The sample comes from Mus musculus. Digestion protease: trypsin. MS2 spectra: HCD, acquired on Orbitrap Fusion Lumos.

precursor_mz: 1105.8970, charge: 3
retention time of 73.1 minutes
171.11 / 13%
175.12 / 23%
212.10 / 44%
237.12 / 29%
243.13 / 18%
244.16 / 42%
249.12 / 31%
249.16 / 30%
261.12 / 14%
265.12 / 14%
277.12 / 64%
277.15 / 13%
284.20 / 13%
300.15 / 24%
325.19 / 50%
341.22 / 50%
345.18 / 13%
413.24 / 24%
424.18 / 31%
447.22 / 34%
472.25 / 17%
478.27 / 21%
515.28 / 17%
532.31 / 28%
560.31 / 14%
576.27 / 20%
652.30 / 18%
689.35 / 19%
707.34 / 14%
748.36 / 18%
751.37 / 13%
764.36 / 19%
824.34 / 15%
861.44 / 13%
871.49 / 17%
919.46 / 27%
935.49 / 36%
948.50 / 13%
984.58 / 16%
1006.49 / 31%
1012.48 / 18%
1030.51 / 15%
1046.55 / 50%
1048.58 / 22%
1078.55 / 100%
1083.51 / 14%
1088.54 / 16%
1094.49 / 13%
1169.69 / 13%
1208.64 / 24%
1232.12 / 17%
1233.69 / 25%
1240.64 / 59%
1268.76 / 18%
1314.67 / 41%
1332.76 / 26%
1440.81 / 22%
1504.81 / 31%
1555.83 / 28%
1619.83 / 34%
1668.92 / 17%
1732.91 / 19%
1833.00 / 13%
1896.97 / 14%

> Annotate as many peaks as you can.
175.12 (y1 +R); 935.49 (y8); 1048.58 (y9 +L); 1233.69 (y10 +K[Carbamidomethyl]); 1332.76 (y11 +V); 1504.81 (y13 +GD); 1619.83 (y14 +D); 1732.91 (y15 +I); 948.50 (y16^2 +Y); 1078.55 (y18^2 +PY); 1240.64 (y21^2 +PNL); 277.12 (b2 +FE); 447.22 (b4 +LG); 560.31 (b5 +L); 689.35 (b6 +E); 871.49 (y8-CH4SO); 984.58 (y9-CH4SO); 1169.69 (y10-CH4SO); 1268.76 (y11-CH4SO); 1440.81 (y13-CH4SO); 1555.83 (y14-CH4SO); 1668.92 (y15-CH4SO); 1046.55 (y18-CH4SO^2); 1208.64 (y21-CH4SO^2); 1232.12 (y21-NH3^2); 249.12 (a2); 532.31 (a5); 284.20 (internal LGL); 300.15 (internal ELG); 325.19 (internal PNL); 413.24 (internal ELGL); 424.18 (internal PYY); 472.25 (internal FPNL); 652.30 (internal PYYID); 748.36 (internal PNLPYY)

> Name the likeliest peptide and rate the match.
  FELGLEFPNLPYYIDGDVK[Carbamidomethyl]LTQSM[Oxidation]AIIR [0.90]

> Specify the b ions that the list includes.
b2, b4, b5 and b6.

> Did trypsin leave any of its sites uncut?
No site was missed.

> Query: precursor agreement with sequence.
Since the calculated m/z is 1105.9038, the error works out to -6.2 ppm.

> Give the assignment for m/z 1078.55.
At m/z 1078.55: y18^2, corresponding to the last 18 residues (PYYIDGDVKLTQSMAIIR), charge 2+.